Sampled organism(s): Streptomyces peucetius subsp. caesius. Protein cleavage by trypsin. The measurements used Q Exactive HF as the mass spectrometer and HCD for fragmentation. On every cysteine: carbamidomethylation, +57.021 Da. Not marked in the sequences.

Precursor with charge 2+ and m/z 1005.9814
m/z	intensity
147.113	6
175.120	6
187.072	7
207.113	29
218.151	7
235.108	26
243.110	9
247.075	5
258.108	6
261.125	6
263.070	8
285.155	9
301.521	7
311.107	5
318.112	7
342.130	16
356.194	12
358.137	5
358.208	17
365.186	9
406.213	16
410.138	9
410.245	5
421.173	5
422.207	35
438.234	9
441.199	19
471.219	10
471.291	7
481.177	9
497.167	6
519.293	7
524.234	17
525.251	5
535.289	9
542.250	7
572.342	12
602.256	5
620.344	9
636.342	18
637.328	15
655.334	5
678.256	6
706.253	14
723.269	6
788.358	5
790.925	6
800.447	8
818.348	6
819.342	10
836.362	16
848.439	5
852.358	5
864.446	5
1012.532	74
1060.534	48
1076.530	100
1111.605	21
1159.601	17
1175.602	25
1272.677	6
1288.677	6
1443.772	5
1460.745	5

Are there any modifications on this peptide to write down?
Yes. The peptide carries the following: oxidation on M17.

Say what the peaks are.
y1 +K 147.113, y2 +A 218.151, y3 +M[+15.9949] 365.186, y4 +G 422.207, y5 +I 535.289, y6 +T 636.342, y8 +EV 864.446, y10 +PD 1076.530, y11 +V 1175.602, y12 +L 1288.677, b2 +AY 235.108, b4 +MD 481.177, b7 +AGN 723.269, b8 +L 836.362, y4-CH4SO 358.208, y5-CH4SO 471.291, y6-CH4SO 572.342, y8-CH4SO 800.447, y10-CH4SO 1012.532, y11-CH4SO 1111.605, b7-NH3 706.253, b8-H2O 818.348, b8-NH3 819.342, a2 207.113, int. DA 187.072, int. AGN 243.110, int. MD 247.075, int. GNL 285.155, int. MDA 318.112, int. PDE 342.130, int. AGNL 356.194, int. DAGN 358.137, int. YMD 410.138, int. VPDE 441.199, int. PDEVT 542.250, int. PDEVTI 655.334

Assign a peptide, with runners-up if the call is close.
1. AYMDAGNLVPDEVTIGM[+15.9949]AK	almost certain

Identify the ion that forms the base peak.
The m/z 1076.530 peak is y10, meaning the last 10 residues (PDEVTIGMAK), charge 1+.

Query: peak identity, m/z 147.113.
Peak m/z 147.113 -> y1: the last residue (K), charge 1+.